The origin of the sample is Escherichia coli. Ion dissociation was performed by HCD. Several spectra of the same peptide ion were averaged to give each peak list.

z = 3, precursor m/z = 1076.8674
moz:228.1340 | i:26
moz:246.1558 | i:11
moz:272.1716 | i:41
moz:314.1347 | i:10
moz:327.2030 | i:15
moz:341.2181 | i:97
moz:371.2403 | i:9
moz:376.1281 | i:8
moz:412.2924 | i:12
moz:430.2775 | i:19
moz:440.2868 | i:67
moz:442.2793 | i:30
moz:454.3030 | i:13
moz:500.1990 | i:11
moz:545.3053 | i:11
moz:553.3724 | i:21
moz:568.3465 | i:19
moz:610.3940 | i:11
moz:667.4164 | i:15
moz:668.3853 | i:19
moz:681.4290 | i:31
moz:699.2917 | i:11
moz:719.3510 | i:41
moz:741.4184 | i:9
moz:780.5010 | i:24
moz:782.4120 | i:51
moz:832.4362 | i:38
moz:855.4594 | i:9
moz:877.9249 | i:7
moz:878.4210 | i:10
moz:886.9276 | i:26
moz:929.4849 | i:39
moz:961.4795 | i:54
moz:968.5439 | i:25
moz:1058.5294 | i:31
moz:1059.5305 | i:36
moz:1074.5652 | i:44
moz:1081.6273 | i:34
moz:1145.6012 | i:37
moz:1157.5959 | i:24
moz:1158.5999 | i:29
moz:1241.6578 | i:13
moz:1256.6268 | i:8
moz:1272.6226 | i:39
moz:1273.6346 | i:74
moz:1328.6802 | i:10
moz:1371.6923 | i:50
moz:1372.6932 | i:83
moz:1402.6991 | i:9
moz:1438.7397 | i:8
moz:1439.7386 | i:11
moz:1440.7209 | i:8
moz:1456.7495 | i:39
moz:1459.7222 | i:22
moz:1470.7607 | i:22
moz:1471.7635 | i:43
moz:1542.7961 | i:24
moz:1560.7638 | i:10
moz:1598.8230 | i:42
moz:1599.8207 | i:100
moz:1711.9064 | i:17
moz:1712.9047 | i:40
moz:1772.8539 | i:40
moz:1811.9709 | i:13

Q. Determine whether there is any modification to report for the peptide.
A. Yes. Modification(s): carbamidomethylation on C11 and propionamide on C24.

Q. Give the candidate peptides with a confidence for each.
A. KLGVDIDNLLC[+57.0215]SQPDTGEQALEIC[+71.0371]DALAR
How sure: confident
Other contenders: none

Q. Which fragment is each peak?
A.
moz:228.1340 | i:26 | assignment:?
moz:246.1558 | i:11 | assignment:y2
moz:272.1716 | i:41 | assignment:?
moz:314.1347 | i:10 | assignment:internal PDT
moz:327.2030 | i:15 | assignment:?
moz:341.2181 | i:97 | assignment:internal NLL
moz:371.2403 | i:9 | assignment:?
moz:376.1281 | i:8 | assignment:internal C[+57.0215]SQ
moz:412.2924 | i:12 | assignment:?
moz:430.2775 | i:19 | assignment:y4
moz:440.2868 | i:67 | assignment:?
moz:442.2793 | i:30 | assignment:?
moz:454.3030 | i:13 | assignment:?
moz:500.1990 | i:11 | assignment:internal PDTGE
moz:545.3053 | i:11 | assignment:y5
moz:553.3724 | i:21 | assignment:?
moz:568.3465 | i:19 | assignment:?
moz:610.3940 | i:11 | assignment:?
moz:667.4164 | i:15 | assignment:?
moz:668.3853 | i:19 | assignment:?
moz:681.4290 | i:31 | assignment:?
moz:699.2917 | i:11 | assignment:?
moz:719.3510 | i:41 | assignment:y6
moz:741.4184 | i:9 | assignment:b7
moz:780.5010 | i:24 | assignment:?
moz:782.4120 | i:51 | assignment:?
moz:832.4362 | i:38 | assignment:y7
moz:855.4594 | i:9 | assignment:b8
moz:877.9249 | i:7 | assignment:y16-H2O 2+
moz:878.4210 | i:10 | assignment:y16-NH3 2+
moz:886.9276 | i:26 | assignment:y16 2+
moz:929.4849 | i:39 | assignment:?
moz:961.4795 | i:54 | assignment:y8
moz:968.5439 | i:25 | assignment:b9
moz:1058.5294 | i:31 | assignment:?
moz:1059.5305 | i:36 | assignment:?
moz:1074.5652 | i:44 | assignment:y9
moz:1081.6273 | i:34 | assignment:b10
moz:1145.6012 | i:37 | assignment:y10
moz:1157.5959 | i:24 | assignment:?
moz:1158.5999 | i:29 | assignment:?
moz:1241.6578 | i:13 | assignment:b11
moz:1256.6268 | i:8 | assignment:y11-NH3
moz:1272.6226 | i:39 | assignment:?
moz:1273.6346 | i:74 | assignment:?
moz:1328.6802 | i:10 | assignment:b12
moz:1371.6923 | i:50 | assignment:?
moz:1372.6932 | i:83 | assignment:?
moz:1402.6991 | i:9 | assignment:y12
moz:1438.7397 | i:8 | assignment:b13-H2O
moz:1439.7386 | i:11 | assignment:b13-H2O 13C
moz:1440.7209 | i:8 | assignment:b13-H2O 13C2
moz:1456.7495 | i:39 | assignment:b13
moz:1459.7222 | i:22 | assignment:y13
moz:1470.7607 | i:22 | assignment:?
moz:1471.7635 | i:43 | assignment:?
moz:1542.7961 | i:24 | assignment:?
moz:1560.7638 | i:10 | assignment:y14
moz:1598.8230 | i:42 | assignment:?
moz:1599.8207 | i:100 | assignment:?
moz:1711.9064 | i:17 | assignment:?
moz:1712.9047 | i:40 | assignment:?
moz:1772.8539 | i:40 | assignment:y16
moz:1811.9709 | i:13 | assignment:?

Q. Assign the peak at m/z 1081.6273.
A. m/z: 1081.6273 | Ion: b10 | Description: the first 10 residues (KLGVDIDNLL), charge 1+

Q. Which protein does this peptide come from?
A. Protein RecA (recA, P0A7G6), residues 107 to 135.

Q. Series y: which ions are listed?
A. y2, y4, y5, y6, y7, y8, y9, y10, y12, y13, y14 and y16.

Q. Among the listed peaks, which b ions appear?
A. b7, b8, b9, b10, b11, b12 and b13.